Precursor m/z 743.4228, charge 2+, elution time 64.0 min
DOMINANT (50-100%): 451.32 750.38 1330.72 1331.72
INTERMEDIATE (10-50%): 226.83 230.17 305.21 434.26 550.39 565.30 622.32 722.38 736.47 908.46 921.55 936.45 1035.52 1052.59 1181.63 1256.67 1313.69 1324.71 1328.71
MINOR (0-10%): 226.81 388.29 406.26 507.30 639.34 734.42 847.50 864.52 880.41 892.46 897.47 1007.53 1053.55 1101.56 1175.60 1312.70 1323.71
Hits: {"(tmtpro)-EMGQWVK(tmtpro)": "firm"}
Monoisotopic mass: 1484.8307 Da
Mass error: +0.3 ppm
Intensity explained: 53%
Backbone bonds with an ion: 6 of 6
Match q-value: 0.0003
Order not fixed by the main ion series: none
Annotation: 451.32 is y1 | 750.38 is b4 | 936.45 is b5 | 434.26 is b1 | 1035.52 is b6 | 550.39 is y2 | 736.47 is y3 | 1052.59 is y6 | 565.30 is b2 | 908.46 is a5 | 921.55 is y5 | 622.32 is b3 | 722.38 is a4 | 305.21 is tag ion | 406.26 is a1 | 1007.53 is a6 | 734.42 is prec-H2O++ | 864.52 is y4 | 847.50 is y4-NH3

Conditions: The enzyme used for digestion was trypsin. Run on Orbitrap Fusion Lumos.